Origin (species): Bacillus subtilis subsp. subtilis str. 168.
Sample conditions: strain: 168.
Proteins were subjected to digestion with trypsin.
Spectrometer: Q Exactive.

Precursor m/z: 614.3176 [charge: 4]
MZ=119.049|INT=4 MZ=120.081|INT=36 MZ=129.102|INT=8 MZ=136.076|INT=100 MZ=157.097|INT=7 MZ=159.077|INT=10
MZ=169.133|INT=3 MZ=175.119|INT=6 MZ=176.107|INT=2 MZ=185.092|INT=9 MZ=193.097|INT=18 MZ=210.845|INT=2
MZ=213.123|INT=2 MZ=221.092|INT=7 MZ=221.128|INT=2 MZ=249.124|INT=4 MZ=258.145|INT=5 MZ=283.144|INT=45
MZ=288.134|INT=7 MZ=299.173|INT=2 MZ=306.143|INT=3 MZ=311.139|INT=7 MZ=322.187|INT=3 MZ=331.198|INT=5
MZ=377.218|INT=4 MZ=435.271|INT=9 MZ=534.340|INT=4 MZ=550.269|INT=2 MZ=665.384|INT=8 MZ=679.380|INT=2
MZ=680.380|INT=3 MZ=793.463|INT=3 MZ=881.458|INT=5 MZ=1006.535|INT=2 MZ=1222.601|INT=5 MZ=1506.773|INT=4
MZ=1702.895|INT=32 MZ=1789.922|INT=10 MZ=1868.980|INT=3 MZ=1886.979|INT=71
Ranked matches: {"YFTGVPSPVKRPEDTDMVIFR": 0.99}
Calculated monoisotopic mass: 2453.2413 Da
Error: -0.0 ppm
Bonds covered: 11 of 20
Source protein: Isocitrate dehydrogenase [NADP] (icd, P39126)
Protein's organism: Bacillus subtilis
Precursor neutral mass: 2453.241 Da
Order not shown by the fragments: Y1-F2, T3-V5, P8-V9, K10-D14, T15-D16
Matched peaks:
MZ=119.049|INT=4 [?] MZ=120.081|INT=36 [imm F] MZ=129.102|INT=8 [internal GV-CO] MZ=136.076|INT=100 [imm Y] MZ=157.097|INT=7 [internal GV] MZ=159.077|INT=10 [internal TG]
MZ=169.133|INT=3 [?] MZ=175.119|INT=6 [y1] MZ=176.107|INT=2 [?] MZ=185.092|INT=9 [internal PS] MZ=193.097|INT=18 [?] MZ=210.845|INT=2 [?]
MZ=213.123|INT=2 [?] MZ=221.092|INT=7 [?] MZ=221.128|INT=2 [internal FT-CO] MZ=249.124|INT=4 [internal FT] MZ=258.145|INT=5 [internal TGV] MZ=283.144|INT=45 [a2]
MZ=288.134|INT=7 [internal FTG-H2O] MZ=299.173|INT=2 [?] MZ=306.143|INT=3 [internal FTG] MZ=311.139|INT=7 [b2] MZ=322.187|INT=3 [y2] MZ=331.198|INT=5 [?]
MZ=377.218|INT=4 [?] MZ=435.271|INT=9 [y3] MZ=534.340|INT=4 [y4] MZ=550.269|INT=2 [b5-H2O] MZ=665.384|INT=8 [y5] MZ=679.380|INT=2 [?]
MZ=680.380|INT=3 [?] MZ=793.463|INT=3 [?] MZ=881.458|INT=5 [y7] MZ=1006.535|INT=2 [?] MZ=1222.601|INT=5 [?] MZ=1506.773|INT=4 [y12]
MZ=1702.895|INT=32 [y14] MZ=1789.922|INT=10 [y15] MZ=1868.980|INT=3 [y16-H2O] MZ=1886.979|INT=71 [y16]